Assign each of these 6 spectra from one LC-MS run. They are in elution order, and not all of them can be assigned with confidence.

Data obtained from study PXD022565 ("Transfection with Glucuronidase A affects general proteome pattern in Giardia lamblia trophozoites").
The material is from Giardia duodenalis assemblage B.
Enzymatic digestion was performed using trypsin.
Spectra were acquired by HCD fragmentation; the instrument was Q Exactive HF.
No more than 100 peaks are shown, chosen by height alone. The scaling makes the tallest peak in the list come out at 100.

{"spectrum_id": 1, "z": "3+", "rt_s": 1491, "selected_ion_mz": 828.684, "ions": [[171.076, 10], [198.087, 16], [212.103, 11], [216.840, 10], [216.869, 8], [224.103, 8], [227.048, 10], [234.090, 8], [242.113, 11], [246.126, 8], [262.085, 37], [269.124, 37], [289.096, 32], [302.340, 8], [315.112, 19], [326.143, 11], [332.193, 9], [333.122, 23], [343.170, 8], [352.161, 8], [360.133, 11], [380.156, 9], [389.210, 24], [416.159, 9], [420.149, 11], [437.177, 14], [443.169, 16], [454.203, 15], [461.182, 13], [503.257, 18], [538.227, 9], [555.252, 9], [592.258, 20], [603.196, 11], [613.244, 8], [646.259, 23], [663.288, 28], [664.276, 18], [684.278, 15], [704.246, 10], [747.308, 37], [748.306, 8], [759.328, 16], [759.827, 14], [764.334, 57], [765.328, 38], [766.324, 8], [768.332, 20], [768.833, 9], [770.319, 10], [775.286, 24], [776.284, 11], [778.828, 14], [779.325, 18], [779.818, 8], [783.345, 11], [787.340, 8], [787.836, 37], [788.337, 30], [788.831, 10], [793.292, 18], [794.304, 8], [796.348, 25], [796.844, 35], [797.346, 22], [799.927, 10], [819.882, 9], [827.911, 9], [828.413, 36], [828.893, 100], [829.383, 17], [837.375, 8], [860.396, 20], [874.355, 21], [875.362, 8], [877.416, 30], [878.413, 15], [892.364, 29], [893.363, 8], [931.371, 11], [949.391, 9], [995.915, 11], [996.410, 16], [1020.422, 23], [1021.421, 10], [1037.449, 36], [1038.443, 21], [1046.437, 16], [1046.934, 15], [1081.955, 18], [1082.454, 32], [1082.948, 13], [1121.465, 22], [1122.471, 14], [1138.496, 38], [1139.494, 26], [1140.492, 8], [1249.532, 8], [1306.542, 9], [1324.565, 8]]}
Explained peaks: 764.334 (y7), 1138.496 (y10), 787.836 (y15-H2O(2+)), 262.085 (internal TC(+57.02)), 747.308 (y7-NH3), 1037.449 (y9), 796.844 (y15(2+)), 289.096 (b3), 788.337 (y15-H2O(2+)+i), 877.416 (y8), 892.364 (b9), 663.288 (y6), 1139.494 (y10+i), 389.210 (y4), 775.286 (b8-H2O), 646.259 (y6-NH3), 1020.422 (y9-NH3), 333.122 (internal C(+57.02)AT), 797.346 (y15(2+)+i), 1121.465 (y10-NH3), 874.355 (b9-H2O), 768.332 (y14(2+)), 860.396 (y8-NH3), 315.112 (internal C(+57.02)AT-H2O), 503.257 (y5), 793.292 (b8), 759.328 (y14-H2O(2+)), 1046.437 (b11), 443.169 (b5-H2O), 878.413 (y8+i), 1122.471 (y10-NH3+i), 759.827 (y14-H2O(2+)+i), 461.182 (b5), 776.284 (b8-H2O+i), 603.196 (b6-H2O), 360.133 (b4), 931.371 (b10-H2O), 704.246 (b7-H2O), 1021.421 (y9-NH3+i), 949.391 (b10), 768.833 (y14(2+)+i), 1306.542 (y12-NH3), 332.193 (y3), 748.306 (y7-NH3+i), 893.363 (b9+i), 234.090 (internal TC(+57.02)-CO), 1249.532 (y11-NH3), 875.362 (b9-H2O+i), 837.375 (y16-H2O(2+)), 1140.492 (y10+2i)
Ranking:
1. AGC(+57.02)ATC(+57.02)TAVGPN(+0.98)GQTC(+57.02)LTC(+57.02)NGGQK	80%
2. AGC(+57.02)ATC(+57.02)TAVGPNGQ(+0.98)TC(+57.02)LTC(+57.02)NGGQK	20%
Too few site-determining ions to place the modification firmly.

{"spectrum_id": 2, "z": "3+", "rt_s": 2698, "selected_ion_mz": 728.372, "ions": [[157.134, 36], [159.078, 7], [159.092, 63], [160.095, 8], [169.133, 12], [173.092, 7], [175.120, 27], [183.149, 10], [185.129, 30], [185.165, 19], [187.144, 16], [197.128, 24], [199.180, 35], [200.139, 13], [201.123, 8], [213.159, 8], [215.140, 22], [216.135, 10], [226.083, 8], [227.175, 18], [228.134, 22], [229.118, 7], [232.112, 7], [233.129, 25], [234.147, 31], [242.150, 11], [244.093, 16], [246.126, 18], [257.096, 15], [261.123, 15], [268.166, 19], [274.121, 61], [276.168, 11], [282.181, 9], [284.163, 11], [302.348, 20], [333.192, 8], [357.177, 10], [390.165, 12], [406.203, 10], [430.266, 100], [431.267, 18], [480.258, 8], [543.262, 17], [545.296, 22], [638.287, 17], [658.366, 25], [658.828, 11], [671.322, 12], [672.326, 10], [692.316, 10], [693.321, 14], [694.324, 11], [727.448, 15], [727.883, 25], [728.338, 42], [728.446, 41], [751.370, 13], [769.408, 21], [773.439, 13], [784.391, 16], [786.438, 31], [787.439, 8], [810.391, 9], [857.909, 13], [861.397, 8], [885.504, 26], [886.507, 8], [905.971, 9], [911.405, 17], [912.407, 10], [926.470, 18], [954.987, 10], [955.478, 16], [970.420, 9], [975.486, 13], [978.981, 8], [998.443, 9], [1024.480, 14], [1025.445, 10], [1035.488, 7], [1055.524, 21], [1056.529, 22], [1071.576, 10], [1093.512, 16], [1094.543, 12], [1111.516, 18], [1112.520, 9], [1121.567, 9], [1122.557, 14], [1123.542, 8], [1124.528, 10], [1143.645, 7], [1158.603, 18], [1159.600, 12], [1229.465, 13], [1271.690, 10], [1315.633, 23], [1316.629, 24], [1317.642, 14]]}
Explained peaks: 430.266 (y4), 159.092 (immonium W), 274.121 (b2), 786.438 (y7), 234.147 (y2), 885.504 (y8), 658.366 (y6), 545.296 (y5), 769.408 (y7-NH3), 1158.603 (y10), 246.126 (a2), 1111.516 (b10), 431.267 (y4+i), 911.405 (b8), 1093.512 (b10-H2O), 1024.480 (b9), 1159.600 (y10+i), 1271.690 (y11), 912.407 (b8+i), 1071.576 (y9), 357.177 (internal QLD), 216.135 (y2-H2O), 954.987 (y17(2+)), 810.391 (b14-H2O(2+)), 1112.520 (b10+i), 886.507 (y8+i), 787.439 (y7+i), 160.095 (immonium W+i)
Ranking:
1. LC(+57.02)VNESHALSWVQLDPVSK at M+1	99%
Molecular formula: C96H152N26O30S

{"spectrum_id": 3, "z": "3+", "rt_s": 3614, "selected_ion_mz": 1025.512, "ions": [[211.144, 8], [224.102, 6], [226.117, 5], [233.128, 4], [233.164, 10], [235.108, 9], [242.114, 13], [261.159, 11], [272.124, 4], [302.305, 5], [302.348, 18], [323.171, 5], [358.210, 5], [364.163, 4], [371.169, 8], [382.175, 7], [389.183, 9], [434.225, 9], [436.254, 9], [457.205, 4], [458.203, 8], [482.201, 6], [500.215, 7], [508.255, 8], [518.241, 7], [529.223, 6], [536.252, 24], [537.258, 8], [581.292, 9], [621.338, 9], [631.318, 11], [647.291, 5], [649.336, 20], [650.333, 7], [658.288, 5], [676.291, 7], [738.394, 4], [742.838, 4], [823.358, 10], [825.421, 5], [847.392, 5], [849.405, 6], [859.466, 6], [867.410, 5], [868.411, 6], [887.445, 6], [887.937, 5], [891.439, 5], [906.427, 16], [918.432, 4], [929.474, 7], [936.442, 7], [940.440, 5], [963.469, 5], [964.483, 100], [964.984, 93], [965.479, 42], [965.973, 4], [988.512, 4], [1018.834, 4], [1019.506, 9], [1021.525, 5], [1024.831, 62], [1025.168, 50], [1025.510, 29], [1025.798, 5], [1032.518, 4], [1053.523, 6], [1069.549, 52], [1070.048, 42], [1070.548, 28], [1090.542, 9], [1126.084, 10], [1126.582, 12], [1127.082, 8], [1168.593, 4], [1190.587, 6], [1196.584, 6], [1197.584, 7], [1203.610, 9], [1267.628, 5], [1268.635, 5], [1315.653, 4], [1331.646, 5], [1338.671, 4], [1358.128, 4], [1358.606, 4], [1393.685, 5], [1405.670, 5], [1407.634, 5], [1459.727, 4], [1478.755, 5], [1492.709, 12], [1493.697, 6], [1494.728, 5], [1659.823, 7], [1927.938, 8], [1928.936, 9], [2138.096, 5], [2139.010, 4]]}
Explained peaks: 964.483 (y18(2+)), 964.984 (y18(2+)+i), 1069.549 (y20(2+)), 1070.048 (y20(2+)+i), 965.479 (y18(2+)+2i), 1070.548 (y20(2+)+2i), 536.252 (internal PGSFF), 649.336 (internal PGSFFI), 242.114 (internal PGS), 1492.709 (y13), 1126.582 (y21(2+)+i), 1126.084 (y21(2+)), 823.358 (b8), 389.183 (internal PGSF), 434.225 (y4), 436.254 (internal PGPAI), 1928.936 (y18+i), 581.292 (y5), 1019.506 (prec-NH3(3+)), 1927.938 (y18), 537.258 (internal PGSFF+i), 1127.082 (y21(2+)+2i), 676.291 (b7), 1659.823 (y15-NH3), 936.442 (b9), 929.474 (y26(3+)), 1197.584 (b23(2+)), 382.175 (internal SFF), 887.445 (y16(2+)), 529.223 (b6), 1190.587 (y10), 1053.523 (y9), 224.102 (internal PGS-H2O), 323.171 (internal PGPA), 226.117 (internal GPA), 658.288 (b7-H2O), 1393.685 (y26(2+)), 940.440 (y8), 2138.096 (y20), 1405.670 (y12), 358.210 (internal FIP), 918.432 (b9-H2O), 965.973 (y18(2+)+3i), 364.163 (internal SFF-H2O)
Ranking:
1. SAEPGSFFIPLPGPAISSQHLEMVFSAEK at M+1	99%
Molecular formula: C141H213N33O42S

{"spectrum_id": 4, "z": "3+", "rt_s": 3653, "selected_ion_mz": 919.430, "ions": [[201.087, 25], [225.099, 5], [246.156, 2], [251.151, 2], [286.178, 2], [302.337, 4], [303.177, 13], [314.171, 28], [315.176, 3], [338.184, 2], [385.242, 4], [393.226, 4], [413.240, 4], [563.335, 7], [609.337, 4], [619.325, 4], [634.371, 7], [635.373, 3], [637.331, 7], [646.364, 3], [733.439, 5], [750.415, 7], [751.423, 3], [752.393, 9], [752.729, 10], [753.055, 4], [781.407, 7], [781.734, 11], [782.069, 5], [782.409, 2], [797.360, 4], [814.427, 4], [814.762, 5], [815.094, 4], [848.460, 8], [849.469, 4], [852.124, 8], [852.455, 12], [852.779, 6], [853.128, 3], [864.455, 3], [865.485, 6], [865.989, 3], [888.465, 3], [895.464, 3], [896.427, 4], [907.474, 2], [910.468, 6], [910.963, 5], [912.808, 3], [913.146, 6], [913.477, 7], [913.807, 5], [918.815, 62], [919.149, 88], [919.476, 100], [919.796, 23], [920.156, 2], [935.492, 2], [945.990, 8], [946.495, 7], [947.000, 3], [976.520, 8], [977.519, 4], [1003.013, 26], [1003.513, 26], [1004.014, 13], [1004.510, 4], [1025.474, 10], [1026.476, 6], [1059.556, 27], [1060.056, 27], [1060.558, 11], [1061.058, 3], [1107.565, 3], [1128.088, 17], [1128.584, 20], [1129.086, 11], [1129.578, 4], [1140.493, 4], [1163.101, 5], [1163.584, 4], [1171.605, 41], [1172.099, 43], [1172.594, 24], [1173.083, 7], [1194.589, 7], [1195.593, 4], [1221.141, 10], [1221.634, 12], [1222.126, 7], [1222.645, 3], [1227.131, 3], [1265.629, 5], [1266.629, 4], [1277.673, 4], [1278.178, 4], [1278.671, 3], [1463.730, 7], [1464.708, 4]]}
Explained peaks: 848.460 (y8), 976.520 (y9), 563.335 (y5), 1194.589 (y11), 634.371 (y6), 1265.629 (y12), 733.439 (y7), 1195.593 (y11+i), 393.226 (y3), 1266.629 (y12+i), 977.519 (y9+i), 849.469 (y8+i), 1107.565 (y10), 635.373 (y6+i), 246.156 (y2)
Ranking:
1. YGSYTWAC(+57.02)SNISVASMQDVAGLFAR at M+2	90%
Molecular formula: C121H180N32O38S2

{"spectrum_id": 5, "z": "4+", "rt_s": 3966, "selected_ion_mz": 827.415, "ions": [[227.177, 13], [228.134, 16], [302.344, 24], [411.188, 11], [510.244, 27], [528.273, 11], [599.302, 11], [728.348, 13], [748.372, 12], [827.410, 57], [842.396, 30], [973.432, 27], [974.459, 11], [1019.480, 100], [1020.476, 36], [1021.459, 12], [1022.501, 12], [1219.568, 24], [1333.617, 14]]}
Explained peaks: 1019.480 (y10), 1020.476 (y10+i), 842.396 (b7), 510.244 (y10(2+)), 973.432 (b8), 1219.568 (b10), 228.134 (internal NI), 1333.617 (b11), 227.177 (internal IL), 728.348 (b6), 599.302 (b5)
Ranking:
1. RVDDLENMFVNIQEDGILAIPGAVESMSNK at M+2	60%

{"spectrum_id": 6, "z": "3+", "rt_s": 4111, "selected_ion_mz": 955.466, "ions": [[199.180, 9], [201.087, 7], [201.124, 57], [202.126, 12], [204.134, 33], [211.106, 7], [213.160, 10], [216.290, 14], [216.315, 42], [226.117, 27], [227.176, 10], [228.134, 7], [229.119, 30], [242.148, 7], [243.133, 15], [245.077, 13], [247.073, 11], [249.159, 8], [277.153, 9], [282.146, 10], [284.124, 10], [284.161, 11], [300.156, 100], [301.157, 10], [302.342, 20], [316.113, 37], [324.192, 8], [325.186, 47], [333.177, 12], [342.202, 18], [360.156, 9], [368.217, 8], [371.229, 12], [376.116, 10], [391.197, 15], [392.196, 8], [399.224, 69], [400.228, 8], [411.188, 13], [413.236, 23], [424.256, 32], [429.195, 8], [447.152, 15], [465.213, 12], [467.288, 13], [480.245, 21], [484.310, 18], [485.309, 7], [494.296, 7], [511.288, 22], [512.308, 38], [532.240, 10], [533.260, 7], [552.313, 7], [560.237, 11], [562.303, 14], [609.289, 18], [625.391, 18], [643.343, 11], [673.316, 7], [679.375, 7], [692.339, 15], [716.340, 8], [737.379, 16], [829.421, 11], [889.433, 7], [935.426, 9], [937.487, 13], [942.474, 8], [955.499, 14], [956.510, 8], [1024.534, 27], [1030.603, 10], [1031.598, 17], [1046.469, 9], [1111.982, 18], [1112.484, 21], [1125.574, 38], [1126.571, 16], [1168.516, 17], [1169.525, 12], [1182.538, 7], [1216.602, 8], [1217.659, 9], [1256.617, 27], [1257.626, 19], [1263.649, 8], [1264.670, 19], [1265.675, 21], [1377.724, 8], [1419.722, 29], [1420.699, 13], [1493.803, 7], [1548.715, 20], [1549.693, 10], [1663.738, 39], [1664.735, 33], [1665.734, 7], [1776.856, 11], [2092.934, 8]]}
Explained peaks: 300.156 (b3), 399.224 (b4), 1663.738 (y14), 512.308 (b5), 1125.574 (y10), 316.113 (internal DEA), 204.134 (y2), 1664.735 (y14+i), 1024.534 (y9), 1256.617 (y11), 480.245 (y4), 1548.715 (y13), 1257.626 (y11+i), 609.289 (y5), 342.202 (internal IEV), 625.391 (b6), 484.310 (a5), 737.379 (y6), 1126.571 (y10+i), 937.487 (y8), 333.177 (y3), 371.229 (a4), 1776.856 (y15), 301.157 (b3+i), 282.146 (b3-H2O), 1046.469 (y18(2+)), 429.195 (internal DEAI), 324.192 (internal IEV-H2O), 400.228 (b4+i), 1665.734 (y14+2i), 494.296 (b5-H2O), 485.309 (a5+i)
Ranking:
1. GIEVLLM(+15.99)DEAIDEYMTSSLKEFEGK at M+1	99%
Molecular formula: C125H199N27O45S2